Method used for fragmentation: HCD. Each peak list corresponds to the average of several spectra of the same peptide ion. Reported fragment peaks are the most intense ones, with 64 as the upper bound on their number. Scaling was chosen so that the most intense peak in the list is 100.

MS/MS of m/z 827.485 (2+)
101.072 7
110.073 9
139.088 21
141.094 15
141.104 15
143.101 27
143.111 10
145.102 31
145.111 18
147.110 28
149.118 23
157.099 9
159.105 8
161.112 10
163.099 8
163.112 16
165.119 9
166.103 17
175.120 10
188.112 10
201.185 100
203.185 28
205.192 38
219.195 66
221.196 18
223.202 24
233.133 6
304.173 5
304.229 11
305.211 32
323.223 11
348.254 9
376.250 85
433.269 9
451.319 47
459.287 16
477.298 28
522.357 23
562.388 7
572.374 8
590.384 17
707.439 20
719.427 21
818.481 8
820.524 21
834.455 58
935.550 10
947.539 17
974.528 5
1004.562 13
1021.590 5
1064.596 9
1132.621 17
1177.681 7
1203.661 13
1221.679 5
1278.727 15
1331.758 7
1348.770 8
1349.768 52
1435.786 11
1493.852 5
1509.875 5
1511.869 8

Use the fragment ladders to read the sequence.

Precursor: m/z 827.485; charge: 2+; neutral mass: 1652.955 Da.

From the C-terminus, the y series, with water plus one proton (19.018) as its origin:
y1 451.319: +432.301 = K(+304.21)
y2 522.357: +71.038 = A
y4 707.439: +185.082 = a mass that would fit A + N, or G + Q
y5 820.524: +113.085 = L/I
y6 935.550: +115.026 = D
y7 1064.596: +129.046 = E
y8 1177.681: +113.085 = L/I
y9 1278.727: +101.046 = T
From the end of the y ladder to the whole peptide (MH+): 375.24 = A with the terminal +304.21

From the N-terminus, the b series, with one proton (1.007) as its origin:
b1 376.250: +375.243 = A with the terminal +304.21
b2 477.298: +101.048 = T
b3 590.384: +113.086 = L/I
b4 719.427: +129.043 = E
b5 834.455: +115.028 = D
b6 947.539: +113.084 = L/I
b7 1004.562: +57.023 = G
b8 1132.621: +128.059 = Q
b9 1203.661: +71.040 = A
Remainder from the last b ion to MH+ minus water: 432.29 = K(+304.21)

Answer: the peptide is [iTRAQ8plex]-ATLEDLGQAK[iTRAQ8plex], with calculated mass 1652.956 Da. Telling L from I takes more than these masses.

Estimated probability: 0.99
Labelled peaks: 376.250 is b1, 834.455 is b5, 451.319 is y1, 305.211 is whole tag, 477.298 is b2, 522.357 is y2, 820.524 is y5, 719.427 is b4, 707.439 is y4, 1132.621 is b8, 947.539 is b6, 590.384 is b3, 459.287 is b2-H2O, 1278.727 is y9, 1203.661 is b9, 1004.562 is b7, 935.550 is y6, 1064.596 is y7, 348.254 is a1, 572.374 is b3-H2O, 818.481 is precursor-H2O²⁺, 562.388 is a3, 101.072 is imm(Q), 1177.681 is y8